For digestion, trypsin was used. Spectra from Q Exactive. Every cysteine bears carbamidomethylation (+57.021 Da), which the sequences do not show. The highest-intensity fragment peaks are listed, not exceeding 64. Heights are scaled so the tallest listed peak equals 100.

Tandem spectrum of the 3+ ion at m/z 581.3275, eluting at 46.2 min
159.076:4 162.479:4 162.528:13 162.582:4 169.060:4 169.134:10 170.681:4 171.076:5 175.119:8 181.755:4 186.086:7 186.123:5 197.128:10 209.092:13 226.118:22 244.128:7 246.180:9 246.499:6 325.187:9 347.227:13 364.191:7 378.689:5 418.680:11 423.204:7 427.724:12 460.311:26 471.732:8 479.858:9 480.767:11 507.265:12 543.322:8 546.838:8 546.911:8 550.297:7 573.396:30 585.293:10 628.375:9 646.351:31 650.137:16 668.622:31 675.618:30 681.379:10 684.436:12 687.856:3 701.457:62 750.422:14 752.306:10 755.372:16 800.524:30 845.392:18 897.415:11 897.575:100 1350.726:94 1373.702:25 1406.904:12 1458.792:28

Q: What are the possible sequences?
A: DKNEKTEPVQLLTVK (confidence 0.99)

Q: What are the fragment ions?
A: 246.180 y2, 347.227 y3, 460.311 y4, 573.396 y5, 701.457 y6, 800.524 y7, 897.575 y8, 628.375 y11(2+), 244.128 b2, 845.392 b7, 423.204 b7(2+), 471.732 b8(2+), 585.293 b10(2+), 684.436 y6-NH3, 226.118 b2-H2O, 171.076 b3-NH3(2+), 169.134 internal-PV-CO, 197.128 internal-PV, 325.187 internal-PVQ